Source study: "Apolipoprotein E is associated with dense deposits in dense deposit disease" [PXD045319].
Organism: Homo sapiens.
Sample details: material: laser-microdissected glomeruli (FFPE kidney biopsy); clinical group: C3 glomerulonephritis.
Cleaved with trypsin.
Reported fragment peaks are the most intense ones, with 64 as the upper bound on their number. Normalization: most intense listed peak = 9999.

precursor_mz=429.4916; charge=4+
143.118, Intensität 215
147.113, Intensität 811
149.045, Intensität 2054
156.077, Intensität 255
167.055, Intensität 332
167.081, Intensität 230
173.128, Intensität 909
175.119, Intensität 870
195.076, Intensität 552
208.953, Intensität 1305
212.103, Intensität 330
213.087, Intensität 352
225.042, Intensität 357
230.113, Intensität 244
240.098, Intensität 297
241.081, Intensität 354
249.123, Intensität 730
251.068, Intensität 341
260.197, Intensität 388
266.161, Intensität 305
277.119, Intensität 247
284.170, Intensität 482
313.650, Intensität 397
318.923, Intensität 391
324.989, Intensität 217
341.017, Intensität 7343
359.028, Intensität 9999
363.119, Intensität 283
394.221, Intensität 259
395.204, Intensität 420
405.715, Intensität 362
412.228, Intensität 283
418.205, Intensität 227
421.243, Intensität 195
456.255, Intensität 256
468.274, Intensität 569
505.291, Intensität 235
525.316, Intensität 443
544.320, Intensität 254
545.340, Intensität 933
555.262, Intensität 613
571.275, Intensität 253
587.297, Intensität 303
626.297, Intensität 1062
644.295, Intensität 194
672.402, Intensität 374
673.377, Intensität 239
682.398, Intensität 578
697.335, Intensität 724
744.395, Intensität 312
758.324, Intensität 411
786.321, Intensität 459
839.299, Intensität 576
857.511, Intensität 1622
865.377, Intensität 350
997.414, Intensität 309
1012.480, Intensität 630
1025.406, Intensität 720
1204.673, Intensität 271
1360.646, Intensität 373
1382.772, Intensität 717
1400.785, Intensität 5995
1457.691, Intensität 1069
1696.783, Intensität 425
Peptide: GGSLPVRHQTHGSLLR (prob. 90%)
Precursor error: -0.8 ppm
Intensity explained: 18%
Bond coverage: 7 of 15
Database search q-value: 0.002
Taxon: Homo sapiens
Observed mass: 1713.937 Da
Fragment ions: y1 175.119, y5 545.340, y6 682.398, y8(2+) 456.255, y10 1204.673, y12 1400.785, y13(3+) 505.291, y12-H2O 1382.772